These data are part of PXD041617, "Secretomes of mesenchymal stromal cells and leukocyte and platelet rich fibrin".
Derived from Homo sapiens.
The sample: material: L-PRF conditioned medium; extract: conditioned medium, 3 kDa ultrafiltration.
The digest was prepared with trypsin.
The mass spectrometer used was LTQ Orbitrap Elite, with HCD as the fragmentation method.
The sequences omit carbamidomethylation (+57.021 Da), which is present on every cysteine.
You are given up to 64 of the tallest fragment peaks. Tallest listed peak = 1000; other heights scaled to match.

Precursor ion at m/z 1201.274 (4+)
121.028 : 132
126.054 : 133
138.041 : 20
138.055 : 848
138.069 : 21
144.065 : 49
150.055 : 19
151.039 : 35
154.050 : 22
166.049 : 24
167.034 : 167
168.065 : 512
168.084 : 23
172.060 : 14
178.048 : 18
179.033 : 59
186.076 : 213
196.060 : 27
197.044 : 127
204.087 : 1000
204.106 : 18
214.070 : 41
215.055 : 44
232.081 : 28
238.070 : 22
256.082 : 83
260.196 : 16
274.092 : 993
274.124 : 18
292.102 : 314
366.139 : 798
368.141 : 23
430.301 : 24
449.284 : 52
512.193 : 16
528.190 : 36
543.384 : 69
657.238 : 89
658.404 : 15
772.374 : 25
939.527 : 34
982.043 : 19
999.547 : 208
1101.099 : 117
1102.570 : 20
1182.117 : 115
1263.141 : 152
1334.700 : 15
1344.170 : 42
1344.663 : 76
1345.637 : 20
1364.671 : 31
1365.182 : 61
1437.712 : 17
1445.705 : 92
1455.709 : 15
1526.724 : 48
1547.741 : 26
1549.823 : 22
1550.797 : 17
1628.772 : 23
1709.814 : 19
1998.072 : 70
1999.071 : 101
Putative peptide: VVLHPN[Glycan:HexNAc5Hex6Fuc1NeuAc3]YSQVDIGLIK
Match probability: 90%
PTMs: an N-glycan of composition HexNAc5Hex6Fuc1NeuAc3 on N6 | Share of listed intensity explained: 77% | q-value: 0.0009 | From protein: Haptoglobin (HP, P00738) | Organism: Homo sapiens | Measured neutral mass: 4801.067 Da | Order not fixed by the main ion series: V1-H4, P5-V10, G13-L14, I15-K16
Annotation:
121.028 : 132 [n/a]
126.054 : 133 [n/a]
138.041 : 20 [n/a]
138.055 : 848 [ox HexNAc fragment]
138.069 : 21 [n/a]
144.065 : 49 [ox HexNAc fragment]
150.055 : 19 [n/a]
151.039 : 35 [n/a]
154.050 : 22 [n/a]
166.049 : 24 [n/a]
167.034 : 167 [n/a]
168.065 : 512 [ox HexNAc-2H2O]
168.084 : 23 [n/a]
172.060 : 14 [n/a]
178.048 : 18 [n/a]
179.033 : 59 [n/a]
186.076 : 213 [ox HexNAc-H2O]
196.060 : 27 [n/a]
197.044 : 127 [n/a]
204.087 : 1000 [ox HexNAc]
204.106 : 18 [n/a]
214.070 : 41 [n/a]
215.055 : 44 [n/a]
232.081 : 28 [n/a]
238.070 : 22 [n/a]
256.082 : 83 [n/a]
260.196 : 16 [y2+]
274.092 : 993 [ox NeuAc-H2O]
274.124 : 18 [n/a]
292.102 : 314 [ox NeuAc]
366.139 : 798 [ox HexHexNAc]
368.141 : 23 [n/a]
430.301 : 24 [y4+]
449.284 : 52 [b4+]
512.193 : 16 [ox HexHexNAcFuc]
528.190 : 36 [ox Hex2HexNAc]
543.384 : 69 [y5+]
657.238 : 89 [ox HexHexNAcNeuAc]
658.404 : 15 [y6+]
772.374 : 25 [n/a]
939.527 : 34 [n/a]
982.043 : 19 [n/a]
999.547 : 208 [Y1++]
1101.099 : 117 [n/a]
1102.570 : 20 [n/a]
1182.117 : 115 [Y3++]
1263.141 : 152 [Y4++]
1334.700 : 15 [n/a]
1344.170 : 42 [Y5++]
1344.663 : 76 [Y5++ 13C]
1345.637 : 20 [n/a]
1364.671 : 31 [n/a]
1365.182 : 61 [n/a]
1437.712 : 17 [n/a]
1445.705 : 92 [n/a]
1455.709 : 15 [n/a]
1526.724 : 48 [n/a]
1547.741 : 26 [n/a]
1549.823 : 22 [n/a]
1550.797 : 17 [n/a]
1628.772 : 23 [n/a]
1709.814 : 19 [n/a]
1998.072 : 70 [Y1+]
1999.071 : 101 [Y1+ 13C]